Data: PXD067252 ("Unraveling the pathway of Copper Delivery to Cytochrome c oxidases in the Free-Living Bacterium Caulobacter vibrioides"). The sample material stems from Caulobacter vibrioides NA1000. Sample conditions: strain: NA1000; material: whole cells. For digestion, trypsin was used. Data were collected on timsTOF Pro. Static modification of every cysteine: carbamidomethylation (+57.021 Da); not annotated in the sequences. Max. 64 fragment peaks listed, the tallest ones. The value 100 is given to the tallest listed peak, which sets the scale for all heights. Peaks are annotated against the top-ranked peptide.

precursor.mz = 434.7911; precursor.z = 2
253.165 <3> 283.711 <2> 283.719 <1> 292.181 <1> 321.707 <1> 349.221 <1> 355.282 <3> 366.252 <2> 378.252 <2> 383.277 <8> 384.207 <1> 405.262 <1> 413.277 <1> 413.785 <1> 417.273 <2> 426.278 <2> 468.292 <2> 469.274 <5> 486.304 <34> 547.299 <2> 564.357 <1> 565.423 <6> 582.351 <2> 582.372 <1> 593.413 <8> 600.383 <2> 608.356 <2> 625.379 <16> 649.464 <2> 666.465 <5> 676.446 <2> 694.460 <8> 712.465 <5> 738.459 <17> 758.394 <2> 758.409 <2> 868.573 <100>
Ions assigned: 486.304 [y4]; 321.707 [y5++]; 378.252 [y6++]; 383.277 [b3]; 593.413 [b5]; 694.460 [b6]; 468.292 [y4-H2O]; 469.274 [y4-NH3]; 625.379 [y5-NH3]; 738.459 [y6-NH3]; 366.252 [b3-NH3]; 676.446 [b6-H2O]; 355.282 [a3]; 565.423 [a5]; 666.465 [a6]; 426.278 [p-NH3++]; 868.573 [p]
Peptide candidates:
- LLRPLTR 95%
Mods: none; Mass error: +2.6 ppm; Share of listed intensity explained: 86%; Cleavages seen: 5 of 6; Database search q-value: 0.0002